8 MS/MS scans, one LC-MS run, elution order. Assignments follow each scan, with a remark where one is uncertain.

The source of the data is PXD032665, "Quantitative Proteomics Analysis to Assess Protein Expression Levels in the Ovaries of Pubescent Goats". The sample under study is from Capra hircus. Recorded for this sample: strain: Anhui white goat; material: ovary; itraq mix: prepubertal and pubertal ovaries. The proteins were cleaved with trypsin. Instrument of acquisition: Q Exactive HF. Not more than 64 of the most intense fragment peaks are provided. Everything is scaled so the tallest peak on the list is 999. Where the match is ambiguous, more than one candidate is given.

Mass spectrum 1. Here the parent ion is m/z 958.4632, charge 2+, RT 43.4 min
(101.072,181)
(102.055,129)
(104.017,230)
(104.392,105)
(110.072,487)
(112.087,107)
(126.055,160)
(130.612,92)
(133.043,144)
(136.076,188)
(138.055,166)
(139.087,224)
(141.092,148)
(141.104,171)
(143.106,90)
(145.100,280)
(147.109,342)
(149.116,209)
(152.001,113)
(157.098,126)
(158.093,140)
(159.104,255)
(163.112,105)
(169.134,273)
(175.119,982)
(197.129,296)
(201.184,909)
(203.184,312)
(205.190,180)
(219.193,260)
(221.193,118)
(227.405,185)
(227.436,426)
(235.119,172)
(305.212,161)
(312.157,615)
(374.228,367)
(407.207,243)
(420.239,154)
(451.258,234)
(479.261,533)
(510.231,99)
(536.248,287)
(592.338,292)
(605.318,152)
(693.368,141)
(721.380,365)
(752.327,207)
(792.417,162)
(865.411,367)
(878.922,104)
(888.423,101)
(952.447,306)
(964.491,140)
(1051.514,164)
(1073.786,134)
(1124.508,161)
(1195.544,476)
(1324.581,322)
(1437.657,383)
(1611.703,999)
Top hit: [iTRAQ8plex]-C[Propionamide]LEAC[Carbamidomethyl]VISEETMR
Chance of being right: 90%
Mods: an iTRAQ 8-plex tag on the N-terminus, propionamide on C1 and carbamidomethylation on C5
Mass error: -2.0 ppm
Cleavages seen: 10 of 12
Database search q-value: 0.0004
Ion assignments:
(101.072,181) ?
(102.055,129) immonium E
(104.017,230) ?
(104.392,105) ?
(110.072,487) ?
(112.087,107) immonium R-NH3
(126.055,160) ?
(130.612,92) ?
(133.043,144) immonium C(cam)
(136.076,188) ?
(138.055,166) ?
(139.087,224) ?
(141.092,148) ?
(141.104,171) ?
(143.106,90) ?
(145.100,280) ?
(147.109,342) ?
(149.116,209) ?
(152.001,113) ?
(157.098,126) ?
(158.093,140) y1-NH3
(159.104,255) ?
(163.112,105) ?
(169.134,273) ?
(175.119,982) y1
(197.129,296) ?
(201.184,909) ?
(203.184,312) ?
(205.190,180) ?
(219.193,260) ?
(221.193,118) ?
(227.405,185) ?
(227.436,426) ?
(235.119,172) ?
(305.212,161) intact tag
(312.157,615) ?
(374.228,367) ?
(407.207,243) y3
(420.239,154) ?
(451.258,234) a1
(479.261,533) b1
(510.231,99) ?
(536.248,287) y4
(592.338,292) b2
(605.318,152) ?
(693.368,141) ?
(721.380,365) b3
(752.327,207) y6
(792.417,162) b4
(865.411,367) y7
(878.922,104) ?
(888.423,101) ?
(952.447,306) b5
(964.491,140) y8
(1051.514,164) b6
(1073.786,134) ?
(1124.508,161) y9
(1195.544,476) y10
(1324.581,322) y11
(1437.657,383) y12
(1611.703,999) ?

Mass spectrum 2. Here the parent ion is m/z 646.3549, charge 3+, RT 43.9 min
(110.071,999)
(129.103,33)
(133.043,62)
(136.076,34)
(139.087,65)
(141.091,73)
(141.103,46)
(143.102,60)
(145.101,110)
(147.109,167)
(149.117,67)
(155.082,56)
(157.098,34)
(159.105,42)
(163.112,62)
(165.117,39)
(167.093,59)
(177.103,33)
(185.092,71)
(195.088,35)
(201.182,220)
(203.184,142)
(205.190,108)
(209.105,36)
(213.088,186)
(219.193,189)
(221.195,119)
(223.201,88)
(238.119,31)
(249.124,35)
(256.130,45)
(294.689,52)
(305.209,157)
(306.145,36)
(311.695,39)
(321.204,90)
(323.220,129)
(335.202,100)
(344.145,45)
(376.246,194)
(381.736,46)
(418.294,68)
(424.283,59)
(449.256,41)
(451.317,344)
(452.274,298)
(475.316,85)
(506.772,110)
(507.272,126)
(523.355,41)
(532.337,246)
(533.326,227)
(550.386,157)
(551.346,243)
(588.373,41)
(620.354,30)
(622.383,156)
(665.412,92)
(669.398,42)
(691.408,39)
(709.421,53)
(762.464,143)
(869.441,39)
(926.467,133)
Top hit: [iTRAQ8plex]-FVASC[Carbamidomethyl]GFTPDVK[iTRAQ8plex] picked at isotope +1
Chance of being right: 99%
Mods: an iTRAQ 8-plex tag on the N-terminus, carbamidomethylation on C5 and an iTRAQ 8-plex tag on K12
Cleavages seen: 10 of 11
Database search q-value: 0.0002
Ion assignments:
(110.071,999) ?
(129.103,33) ?
(133.043,62) immonium C(cam)
(136.076,34) ?
(139.087,65) ?
(141.091,73) ?
(141.103,46) ?
(143.102,60) ?
(145.101,110) ?
(147.109,167) ?
(149.117,67) ?
(155.082,56) ?
(157.098,34) ?
(159.105,42) ?
(163.112,62) ?
(165.117,39) ?
(167.093,59) ?
(177.103,33) ?
(185.092,71) ?
(195.088,35) ?
(201.182,220) ?
(203.184,142) ?
(205.190,108) ?
(209.105,36) ?
(213.088,186) ?
(219.193,189) ?
(221.195,119) ?
(223.201,88) ?
(238.119,31) ?
(249.124,35) ?
(256.130,45) ?
(294.689,52) ?
(305.209,157) intact tag
(306.145,36) internal GFT
(311.695,39) ?
(321.204,90) ?
(323.220,129) ?
(335.202,100) ?
(344.145,45) ?
(376.246,194) ?
(381.736,46) y4++
(418.294,68) ?
(424.283,59) a1
(449.256,41) ?
(451.317,344) y1
(452.274,298) b1
(475.316,85) ?
(506.772,110) ?
(507.272,126) ?
(523.355,41) a2
(532.337,246) ?
(533.326,227) ?
(550.386,157) y2
(551.346,243) b2
(588.373,41) ?
(620.354,30) ?
(622.383,156) b3
(665.412,92) y3
(669.398,42) ?
(691.408,39) b4-H2O
(709.421,53) b4
(762.464,143) y4
(869.441,39) b5
(926.467,133) b6

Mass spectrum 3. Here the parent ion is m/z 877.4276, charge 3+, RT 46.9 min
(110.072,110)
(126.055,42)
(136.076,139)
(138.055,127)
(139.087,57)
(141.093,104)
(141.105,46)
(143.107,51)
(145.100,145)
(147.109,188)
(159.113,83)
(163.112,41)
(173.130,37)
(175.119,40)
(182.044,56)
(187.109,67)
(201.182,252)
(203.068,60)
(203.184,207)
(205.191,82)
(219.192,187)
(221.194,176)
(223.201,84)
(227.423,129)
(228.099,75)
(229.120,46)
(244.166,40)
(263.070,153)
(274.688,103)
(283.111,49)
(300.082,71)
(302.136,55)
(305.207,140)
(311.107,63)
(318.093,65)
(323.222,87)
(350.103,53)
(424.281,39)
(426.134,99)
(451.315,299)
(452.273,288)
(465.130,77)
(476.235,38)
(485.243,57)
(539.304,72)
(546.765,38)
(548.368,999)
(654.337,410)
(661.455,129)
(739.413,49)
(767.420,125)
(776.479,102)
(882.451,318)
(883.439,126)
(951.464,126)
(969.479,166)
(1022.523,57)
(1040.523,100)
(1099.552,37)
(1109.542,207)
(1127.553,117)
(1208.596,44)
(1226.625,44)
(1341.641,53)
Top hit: [iTRAQ8plex]-FSDLDSASVDSDM[Oxidation]YDLPK[iTRAQ8plex] picked at isotope +1
Chance of being right: 99%
Mods: an iTRAQ 8-plex tag on the N-terminus, oxidation on M13 and an iTRAQ 8-plex tag on K18
Cleavages seen: 14 of 17
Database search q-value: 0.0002
Ion assignments:
(110.072,110) ?
(126.055,42) ?
(136.076,139) immonium Y
(138.055,127) ?
(139.087,57) ?
(141.093,104) ?
(141.105,46) ?
(143.107,51) ?
(145.100,145) ?
(147.109,188) ?
(159.113,83) internal SV-CO
(163.112,41) ?
(173.130,37) ?
(175.119,40) ?
(182.044,56) ?
(187.109,67) internal SV
(201.182,252) ?
(203.068,60) ?
(203.184,207) ?
(205.191,82) ?
(219.192,187) ?
(221.194,176) ?
(223.201,84) ?
(227.423,129) ?
(228.099,75) ?
(229.120,46) internal DL
(244.166,40) ?
(263.070,153) internal DM[Oxidation]
(274.688,103) y2++
(283.111,49) internal M[Oxidation]Y-CO
(300.082,71) internal DSD-H2O
(302.136,55) ?
(305.207,140) ?
(311.107,63) internal M[Oxidation]Y
(318.093,65) internal DSD
(323.222,87) ?
(350.103,53) internal SDM[Oxidation]
(424.281,39) a1
(426.134,99) internal DM[Oxidation]Y
(451.315,299) y1
(452.273,288) b1
(465.130,77) internal DSDM[Oxidation]
(476.235,38) ?
(485.243,57) ?
(539.304,72) b2
(546.765,38) ?
(548.368,999) y2
(654.337,410) b3
(661.455,129) y3
(739.413,49) ?
(767.420,125) b4
(776.479,102) y4
(882.451,318) b5
(883.439,126) ?
(951.464,126) b6-H2O
(969.479,166) b6
(1022.523,57) b7-H2O
(1040.523,100) b7
(1099.552,37) a8
(1109.542,207) b8-H2O
(1127.553,117) b8
(1208.596,44) b9-H2O
(1226.625,44) b9
(1341.641,53) b10

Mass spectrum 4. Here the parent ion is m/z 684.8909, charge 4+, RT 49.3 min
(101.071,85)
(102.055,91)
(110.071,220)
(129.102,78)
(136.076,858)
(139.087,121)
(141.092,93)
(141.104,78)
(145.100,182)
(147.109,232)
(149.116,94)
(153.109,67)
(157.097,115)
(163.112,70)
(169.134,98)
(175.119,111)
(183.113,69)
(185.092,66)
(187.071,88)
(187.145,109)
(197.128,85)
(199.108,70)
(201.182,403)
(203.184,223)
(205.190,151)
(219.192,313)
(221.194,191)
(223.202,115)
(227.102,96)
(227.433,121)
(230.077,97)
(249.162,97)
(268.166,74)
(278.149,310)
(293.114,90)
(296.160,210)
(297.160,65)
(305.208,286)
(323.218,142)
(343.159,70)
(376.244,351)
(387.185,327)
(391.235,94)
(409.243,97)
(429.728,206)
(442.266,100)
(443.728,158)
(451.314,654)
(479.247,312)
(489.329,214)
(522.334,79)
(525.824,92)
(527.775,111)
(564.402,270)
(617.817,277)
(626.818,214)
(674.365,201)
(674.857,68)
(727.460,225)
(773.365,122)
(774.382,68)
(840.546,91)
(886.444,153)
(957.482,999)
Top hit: [iTRAQ8plex]-HC[Carbamidomethyl]GNIAPPTIISSGSVLYIK[iTRAQ8plex] picked at isotope +1
Chance of being right: 99%
Mods: an iTRAQ 8-plex tag on the N-terminus, carbamidomethylation on C2 and an iTRAQ 8-plex tag on K20
Cleavages seen: 10 of 19
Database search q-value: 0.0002
Protein: Neuropilin (NRP2, A0A452ETG0)
Position in protein: 104-123
Ion assignments:
(101.071,85) ?
(102.055,91) ?
(110.071,220) immonium H
(129.102,78) ?
(136.076,858) immonium Y
(139.087,121) ?
(141.092,93) ?
(141.104,78) ?
(145.100,182) ?
(147.109,232) ?
(149.116,94) ?
(153.109,67) ?
(157.097,115) ?
(163.112,70) ?
(169.134,98) ?
(175.119,111) ?
(183.113,69) ?
(185.092,66) ?
(187.071,88) ?
(187.145,109) ?
(197.128,85) ?
(199.108,70) internal PT
(201.182,403) ?
(203.184,223) ?
(205.190,151) ?
(219.192,313) ?
(221.194,191) ?
(223.202,115) ?
(227.102,96) ?
(227.433,121) ?
(230.077,97) ?
(249.162,97) ?
(268.166,74) ?
(278.149,310) internal PPT-H2O
(293.114,90) ?
(296.160,210) internal PPT
(297.160,65) ?
(305.208,286) ?
(323.218,142) ?
(343.159,70) ?
(376.244,351) ?
(387.185,327) b4++
(391.235,94) ?
(409.243,97) internal PPTI
(429.728,206) ?
(442.266,100) b1
(443.728,158) b5++
(451.314,654) y1
(479.247,312) b6++
(489.329,214) ?
(522.334,79) ?
(525.824,92) ?
(527.775,111) b7++
(564.402,270) y2
(617.817,277) b9-H2O++
(626.818,214) b9++
(674.365,201) b10-H2O++
(674.857,68) b10-NH3++
(727.460,225) y3
(773.365,122) b4
(774.382,68) ?
(840.546,91) y4
(886.444,153) b5
(957.482,999) b6

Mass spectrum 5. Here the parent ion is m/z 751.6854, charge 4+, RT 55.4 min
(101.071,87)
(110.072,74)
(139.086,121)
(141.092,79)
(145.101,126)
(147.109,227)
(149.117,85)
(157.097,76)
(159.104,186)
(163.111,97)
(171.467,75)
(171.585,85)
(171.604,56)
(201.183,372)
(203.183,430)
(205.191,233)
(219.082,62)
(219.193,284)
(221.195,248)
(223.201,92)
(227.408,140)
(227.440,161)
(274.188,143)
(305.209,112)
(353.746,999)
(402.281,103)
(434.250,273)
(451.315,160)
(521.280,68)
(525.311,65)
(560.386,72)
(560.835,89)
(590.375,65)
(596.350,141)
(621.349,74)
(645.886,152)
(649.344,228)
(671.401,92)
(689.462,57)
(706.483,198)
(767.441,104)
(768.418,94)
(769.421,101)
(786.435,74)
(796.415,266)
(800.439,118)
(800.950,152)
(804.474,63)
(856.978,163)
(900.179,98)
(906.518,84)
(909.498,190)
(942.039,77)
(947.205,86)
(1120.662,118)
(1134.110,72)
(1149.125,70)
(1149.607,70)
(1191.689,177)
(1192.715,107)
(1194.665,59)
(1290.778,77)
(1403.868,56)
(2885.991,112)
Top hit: [iTRAQ8plex]-ESQFLK[iTRAQ8plex]EELVAAVEDVRK[iTRAQ8plex] picked at isotope +1
Chance of being right: 99%
Mods: an iTRAQ 8-plex tag on the N-terminus, an iTRAQ 8-plex tag on K6 and an iTRAQ 8-plex tag on K18
Cleavages seen: 13 of 17
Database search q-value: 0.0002
Ion assignments:
(101.071,87) immonium Q
(110.072,74) ?
(139.086,121) ?
(141.092,79) ?
(145.101,126) ?
(147.109,227) ?
(149.117,85) ?
(157.097,76) ?
(159.104,186) ?
(163.111,97) ?
(171.467,75) ?
(171.585,85) ?
(171.604,56) ?
(201.183,372) ?
(203.183,430) ?
(205.191,233) ?
(219.082,62) ?
(219.193,284) ?
(221.195,248) ?
(223.201,92) ?
(227.408,140) ?
(227.440,161) ?
(274.188,143) ?
(305.209,112) ?
(353.746,999) y3++
(402.281,103) ?
(434.250,273) b1
(451.315,160) y1
(521.280,68) b2
(525.311,65) y6++
(560.386,72) ?
(560.835,89) y7++
(590.375,65) ?
(596.350,141) y8++
(621.349,74) a3
(645.886,152) y9++
(649.344,228) b3
(671.401,92) b6++
(689.462,57) y3-NH3
(706.483,198) y3
(767.441,104) ?
(768.418,94) a4
(769.421,101) a4 M+1
(786.435,74) ?
(796.415,266) b4
(800.439,118) b8++
(800.950,152) ?
(804.474,63) y4-NH3
(856.978,163) b9++
(900.179,98) ?
(906.518,84) b10++
(909.498,190) b5
(942.039,77) b11++
(947.205,86) ?
(1120.662,118) y7
(1134.110,72) ?
(1149.125,70) b15++
(1149.607,70) ?
(1191.689,177) y8
(1192.715,107) ?
(1194.665,59) ?
(1290.778,77) y9
(1403.868,56) y10
(2885.991,112) ?

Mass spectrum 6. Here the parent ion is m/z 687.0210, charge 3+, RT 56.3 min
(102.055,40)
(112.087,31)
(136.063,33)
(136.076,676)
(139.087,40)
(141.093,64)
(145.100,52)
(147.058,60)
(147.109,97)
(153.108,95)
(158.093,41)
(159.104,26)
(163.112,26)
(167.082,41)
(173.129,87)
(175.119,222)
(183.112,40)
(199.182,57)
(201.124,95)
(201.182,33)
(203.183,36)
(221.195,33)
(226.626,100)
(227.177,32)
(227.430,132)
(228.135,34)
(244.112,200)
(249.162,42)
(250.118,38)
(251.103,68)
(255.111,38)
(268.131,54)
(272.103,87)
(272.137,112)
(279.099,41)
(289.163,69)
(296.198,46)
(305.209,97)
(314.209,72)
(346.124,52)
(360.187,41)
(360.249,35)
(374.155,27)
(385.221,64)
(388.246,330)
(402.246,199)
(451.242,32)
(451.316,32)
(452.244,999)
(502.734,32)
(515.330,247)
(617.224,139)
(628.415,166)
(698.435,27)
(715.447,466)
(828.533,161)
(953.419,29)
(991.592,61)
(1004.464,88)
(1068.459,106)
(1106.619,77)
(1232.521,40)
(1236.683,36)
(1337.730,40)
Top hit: [iTRAQ8plex]-M[Oxidation]PC[Propionamide]TEDYLSLILNR
Chance of being right: 70%
Ion assignments:
(102.055,40) immonium E
(112.087,31) immonium R-NH3
(136.063,33) ?
(136.076,676) immonium Y
(139.087,40) ?
(141.093,64) ?
(145.100,52) ?
(147.058,60) ?
(147.109,97) ?
(153.108,95) ?
(158.093,41) y1-NH3
(159.104,26) ?
(163.112,26) ?
(167.082,41) ?
(173.129,87) internal LS-CO
(175.119,222) y1
(183.112,40) internal LS-H2O
(199.182,57) internal LI-CO
(201.124,95) internal LS
(201.182,33) ?
(203.183,36) ?
(221.195,33) ?
(226.626,100) ?
(227.177,32) internal LI
(227.430,132) ?
(228.135,34) internal LN
(244.112,200) ?
(249.162,42) ?
(250.118,38) ?
(251.103,68) internal DY-CO
(255.111,38) ?
(268.131,54) ?
(272.103,87) ?
(272.137,112) y2-NH3
(279.099,41) internal DY
(289.163,69) y2
(296.198,46) internal LSL-H2O
(305.209,97) ?
(314.209,72) internal LSL
(346.124,52) internal TED
(360.187,41) ?
(360.249,35) ?
(374.155,27) ?
(385.221,64) y3-NH3
(388.246,330) ?
(402.246,199) y3
(451.242,32) ?
(451.316,32) ?
(452.244,999) b1
(502.734,32) ?
(515.330,247) y4
(617.224,139) internal PC[Propionamide]TED
(628.415,166) y5
(698.435,27) ?
(715.447,466) y6
(828.533,161) y7
(953.419,29) ?
(991.592,61) y8
(1004.464,88) b6-CH4SO
(1068.459,106) b6
(1106.619,77) y9
(1232.521,40) ?
(1236.683,36) ?
(1337.730,40) ?

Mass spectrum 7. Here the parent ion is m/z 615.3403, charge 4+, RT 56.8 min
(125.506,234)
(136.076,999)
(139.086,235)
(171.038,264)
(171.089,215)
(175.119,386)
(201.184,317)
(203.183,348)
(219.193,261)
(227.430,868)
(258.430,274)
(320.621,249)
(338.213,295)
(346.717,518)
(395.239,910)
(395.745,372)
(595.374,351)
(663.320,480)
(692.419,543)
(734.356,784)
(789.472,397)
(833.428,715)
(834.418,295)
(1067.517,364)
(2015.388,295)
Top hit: [iTRAQ8plex]-ENN[Deamidated]AVYAFLGLTAPPGSK[iTRAQ8plex]
Chance of being right: 50%
Not ruled out: [iTRAQ8plex]-EN[Deamidated]NAVYAFLGLTAPPGSK[iTRAQ8plex] (40%)
Too few site-determining ions to place the modification firmly.
Protein: SH3 domain-binding glutamic acid-rich-like protein (SH3BGRL, A0A452E7R7)
Position in protein: 87-104
Ion assignments, taking the likeliest candidate:
(125.506,234) ?
(136.076,999) immonium Y
(139.086,235) ?
(171.038,264) ?
(171.089,215) ?
(175.119,386) ?
(201.184,317) ?
(203.183,348) ?
(219.193,261) ?
(227.430,868) ?
(258.430,274) ?
(320.621,249) ?
(338.213,295) ?
(346.717,518) y4++
(395.239,910) y5++
(395.745,372) ?
(595.374,351) y3
(663.320,480) b3
(692.419,543) y4
(734.356,784) b4
(789.472,397) y5
(833.428,715) b5
(834.418,295) ?
(1067.517,364) b7
(2015.388,295) ?

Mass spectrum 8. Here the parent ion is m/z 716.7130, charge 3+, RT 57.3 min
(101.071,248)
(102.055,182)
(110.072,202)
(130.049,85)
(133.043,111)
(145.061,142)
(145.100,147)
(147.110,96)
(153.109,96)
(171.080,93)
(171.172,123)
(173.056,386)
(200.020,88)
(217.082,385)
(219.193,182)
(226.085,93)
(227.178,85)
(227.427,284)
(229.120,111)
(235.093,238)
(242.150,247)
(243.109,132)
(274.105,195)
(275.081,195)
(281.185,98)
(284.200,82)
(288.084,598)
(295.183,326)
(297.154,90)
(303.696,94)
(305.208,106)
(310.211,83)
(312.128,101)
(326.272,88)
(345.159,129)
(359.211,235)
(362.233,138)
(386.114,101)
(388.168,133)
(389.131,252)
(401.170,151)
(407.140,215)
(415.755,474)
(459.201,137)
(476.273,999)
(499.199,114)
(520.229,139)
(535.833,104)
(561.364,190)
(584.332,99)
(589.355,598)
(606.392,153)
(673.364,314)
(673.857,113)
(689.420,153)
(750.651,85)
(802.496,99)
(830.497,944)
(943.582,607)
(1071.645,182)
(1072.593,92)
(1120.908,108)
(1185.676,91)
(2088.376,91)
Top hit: [iTRAQ8plex]-GNLQLLQNC[Carbamidomethyl]LAVLN[Deamidated]GDT
Chance of being right: 90%
Mods: an iTRAQ 8-plex tag on the N-terminus, carbamidomethylation on C9 and deamidation on N14
Mass error: -1.3 ppm
Cleavages seen: 10 of 16
Protein: Sorting nexin (SNX6, A0A452F2R6)
Position in protein: 390-406
Ion assignments:
(101.071,248) immonium Q
(102.055,182) y1-H2O
(110.072,202) ?
(130.049,85) ?
(133.043,111) immonium C(cam)
(145.061,142) internal N[Deamidated]G-CO
(145.100,147) ?
(147.110,96) ?
(153.109,96) ?
(171.080,93) ?
(171.172,123) ?
(173.056,386) internal N[Deamidated]G
(200.020,88) ?
(217.082,385) y2-H2O
(219.193,182) ?
(226.085,93) ?
(227.178,85) ?
(227.427,284) ?
(229.120,111) ?
(235.093,238) y2
(242.150,247) internal LQ
(243.109,132) internal QN
(274.105,195) y3-H2O
(275.081,195) internal NC[Carbamidomethyl]
(281.185,98) ?
(284.200,82) ?
(288.084,598) internal N[Deamidated]GD
(295.183,326) ?
(297.154,90) ?
(303.696,94) ?
(305.208,106) ?
(310.211,83) ?
(312.128,101) ?
(326.272,88) ?
(345.159,129) internal C[Carbamidomethyl]LA
(359.211,235) ?
(362.233,138) b1
(386.114,101) ?
(388.168,133) ?
(389.131,252) y4-H2O
(401.170,151) ?
(407.140,215) y4
(415.755,474) ?
(459.201,137) internal NC[Carbamidomethyl]LA
(476.273,999) b2
(499.199,114) ?
(520.229,139) y5
(535.833,104) ?
(561.364,190) a3
(584.332,99) ?
(589.355,598) b3
(606.392,153) ?
(673.364,314) ?
(673.857,113) ?
(689.420,153) ?
(750.651,85) ?
(802.496,99) ?
(830.497,944) b5
(943.582,607) b6
(1071.645,182) b7
(1072.593,92) ?
(1120.908,108) ?
(1185.676,91) b8
(2088.376,91) ?